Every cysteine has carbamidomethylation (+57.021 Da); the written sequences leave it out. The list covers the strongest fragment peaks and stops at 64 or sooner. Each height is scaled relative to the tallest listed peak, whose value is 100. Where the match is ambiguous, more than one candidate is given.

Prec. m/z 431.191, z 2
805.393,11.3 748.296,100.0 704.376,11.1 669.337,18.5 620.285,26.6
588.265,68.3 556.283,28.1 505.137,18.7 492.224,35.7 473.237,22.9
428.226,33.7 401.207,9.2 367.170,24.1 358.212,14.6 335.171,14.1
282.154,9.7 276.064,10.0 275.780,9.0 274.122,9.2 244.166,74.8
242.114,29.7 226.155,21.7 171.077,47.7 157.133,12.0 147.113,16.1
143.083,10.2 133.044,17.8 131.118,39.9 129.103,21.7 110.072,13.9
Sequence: LCDDNPK
Posterior probability: 99%
PTMs: only the fixed ones
Chemical formula: C34H56N10O14S
Share of listed intensity explained: 49%
Cleavages seen: 6 of 6
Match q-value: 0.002
Protein match: Prolactin-inducible protein (PIP, P12273)
Residues: 90-96
Organism: Homo sapiens
Termini: one end was not made by the enzyme
Order not shown by the fragments: none
Annotated peaks: [(748.30, "y6"), (244.17, "y2"), (588.27, "y5"), (473.24, "y4"), (129.10, "y1-H2O"), (226.16, "y2-H2O"), (505.14, "CDDN internal"), (133.04, "C(cam) immonium"), (147.11, "y1"), (358.21, "y3"), (274.12, "b2")]

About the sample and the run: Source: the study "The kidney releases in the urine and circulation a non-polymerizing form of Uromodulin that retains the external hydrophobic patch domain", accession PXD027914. The origin of the sample is Homo sapiens. Conditions of this sample: material: urine; method: Orbitrap Exploris 480, FAIMS 3 compensation voltages, 180 min gradient. Protease used: trypsin. Fragmentation mode: HCD.